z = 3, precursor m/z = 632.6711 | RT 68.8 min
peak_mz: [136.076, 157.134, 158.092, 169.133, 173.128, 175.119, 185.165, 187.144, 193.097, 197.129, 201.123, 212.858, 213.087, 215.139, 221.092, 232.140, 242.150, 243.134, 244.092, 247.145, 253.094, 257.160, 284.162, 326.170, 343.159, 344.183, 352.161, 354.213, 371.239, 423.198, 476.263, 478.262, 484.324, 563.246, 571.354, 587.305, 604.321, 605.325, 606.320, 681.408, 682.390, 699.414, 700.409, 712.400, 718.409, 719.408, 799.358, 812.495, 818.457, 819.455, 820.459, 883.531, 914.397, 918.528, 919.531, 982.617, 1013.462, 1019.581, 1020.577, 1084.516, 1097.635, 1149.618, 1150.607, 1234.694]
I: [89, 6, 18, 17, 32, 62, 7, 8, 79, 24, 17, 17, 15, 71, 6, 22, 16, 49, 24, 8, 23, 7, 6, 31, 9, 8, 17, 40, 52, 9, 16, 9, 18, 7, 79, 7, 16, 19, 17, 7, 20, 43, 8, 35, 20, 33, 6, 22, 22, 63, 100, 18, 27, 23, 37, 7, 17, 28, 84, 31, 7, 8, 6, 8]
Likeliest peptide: GYDQVVHDVALQSLPVR - 50%; alternatively GYDQVVHDVAIQSLPVR - 50%
Peak annotations for the first candidate: imm Y at 136.076 | y1-NH3 at 158.092 | int. PV-CO at 169.133 | int. SL-CO at 173.128 | y1 at 175.119 | a2 at 193.097 | int. PV at 197.129 | int. SL at 201.123 | b2 at 221.092 | int. LQ at 242.150 | int. DQ at 244.092 | int. HD at 253.094 | y2-NH3 at 257.160 | int. DQV at 343.159 | int. VHD at 352.161 | y3-NH3 at 354.213 | y3 at 371.239 | int. HDVA at 423.198 | y4 at 484.324 | b5 at 563.246 | y5 at 571.354 | y6-H2O at 681.408 | y6-NH3 at 682.390 | y6 at 699.414 | b7 at 799.358 | y7 at 812.495 | y8 at 883.531 | b8 at 914.397 | y9 at 982.617 | b9 at 1013.462 | b10 at 1084.516 | y10 at 1097.635 | y11 at 1234.694

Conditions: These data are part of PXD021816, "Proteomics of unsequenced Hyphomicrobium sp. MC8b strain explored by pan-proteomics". organism=Hyphomicrobium sp. MC8b. Conditions of this sample: strain: MC8b; material: cells; medium: mineral minimal medium; time: exponential phase; genome: PRJEB40967. The protease here was trypsin. The measurements were made on Q Exactive HF.